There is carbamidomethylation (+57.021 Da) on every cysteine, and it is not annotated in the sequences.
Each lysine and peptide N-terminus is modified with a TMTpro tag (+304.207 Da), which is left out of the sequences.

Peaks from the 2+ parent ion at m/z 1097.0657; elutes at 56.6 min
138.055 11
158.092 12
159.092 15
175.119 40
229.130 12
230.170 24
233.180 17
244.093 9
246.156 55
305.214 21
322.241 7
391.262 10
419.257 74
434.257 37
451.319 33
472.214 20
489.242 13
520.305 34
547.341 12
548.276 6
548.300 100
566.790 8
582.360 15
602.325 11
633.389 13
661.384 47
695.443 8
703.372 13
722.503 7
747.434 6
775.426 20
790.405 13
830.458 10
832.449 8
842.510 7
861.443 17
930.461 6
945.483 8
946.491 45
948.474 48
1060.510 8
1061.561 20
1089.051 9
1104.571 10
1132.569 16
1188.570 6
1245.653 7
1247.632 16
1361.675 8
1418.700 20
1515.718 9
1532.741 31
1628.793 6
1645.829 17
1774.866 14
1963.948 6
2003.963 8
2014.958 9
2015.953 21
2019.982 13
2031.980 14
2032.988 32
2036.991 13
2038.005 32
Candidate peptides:
1. NEINGNWISASTINEAR (prob. 0.99)
Mods: only the fixed ones
Formula: C87[13C]7H150N26[15N]2O32
Calculated mass: 2192.1146 Da
Share of listed intensity explained: 69%
Backbone bonds with an ion: 15 of 16
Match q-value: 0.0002
Source protein: Programmed cell death protein 4 (Pdcd4, Q9JID1)
Peak labels: 158.092 (y1-NH3); 159.092 (imm(W)); 175.119 (y1); 229.130 (y2-NH3); 244.093 (int. NE); 246.156 (y2); 305.214 (whole tag); 391.262 (a1); 419.257 (b1); 472.214 (y4-NH3); 489.242 (y4); 520.305 (a2); 548.300 (b2); 602.325 (y5); 633.389 (a3); 661.384 (b3); 703.372 (y6); 747.434 (a4); 775.426 (b4); 790.405 (y7); 832.449 (b5); 861.443 (y8); 930.461 (y9-H2O); 946.491 (b6); 948.474 (y9); 1061.561 (y10); 1104.571 (a7); 1132.569 (b7); 1245.653 (b8); 1247.632 (y11); 1361.675 (y12); 1418.700 (y13); 1515.718 (y14-NH3); 1532.741 (y14); 1628.793 (y15-NH3); 1645.829 (y15); 1774.866 (y16)

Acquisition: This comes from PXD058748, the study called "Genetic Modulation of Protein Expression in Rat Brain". The sample under study is from Rattus norvegicus. Digestion enzyme: trypsin. Which instrument and fragmentation? Orbitrap Fusion and HCD.